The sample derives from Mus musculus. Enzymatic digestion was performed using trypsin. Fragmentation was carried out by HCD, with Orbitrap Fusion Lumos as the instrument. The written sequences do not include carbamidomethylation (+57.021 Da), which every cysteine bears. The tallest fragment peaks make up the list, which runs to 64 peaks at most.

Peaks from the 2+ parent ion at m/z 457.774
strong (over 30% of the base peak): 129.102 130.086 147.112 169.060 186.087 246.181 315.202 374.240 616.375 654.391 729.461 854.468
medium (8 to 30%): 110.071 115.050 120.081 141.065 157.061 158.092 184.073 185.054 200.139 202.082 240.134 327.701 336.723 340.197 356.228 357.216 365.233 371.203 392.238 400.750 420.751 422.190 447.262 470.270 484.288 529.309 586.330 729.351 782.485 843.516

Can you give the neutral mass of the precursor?
Neutral mass = 2 × (m/z − 1.00728) = 913.533 Da.

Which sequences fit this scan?
1. ANLK[GG]QVK [99%]

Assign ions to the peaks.
* 616.375 = y4
* 729.461 = y5
* 186.087 = b2
* 147.112 = y1
* 129.102 = y1-H2O
* 169.060 = b2-NH3
* 130.086 = y1-NH3
* 374.240 = y3
* 246.181 = y2
* 357.216 = y3-NH3
* 356.228 = y3-H2O
* 365.233 = y5²⁺
* 484.288 = int. LK[GG]Q
* 371.203 = int. K[GG]Q
* 158.092 = a2
* 470.270 = int. NLK[GG]

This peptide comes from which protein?
Troponin I, fast skeletal muscle (Tnni2, P13412), residues 139 to 145.

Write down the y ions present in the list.
y1, y2, y3, y4 and y5.

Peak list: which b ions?
b2.

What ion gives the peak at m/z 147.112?
mz=147.112; ion=y1; description=the last residue (K), charge 1+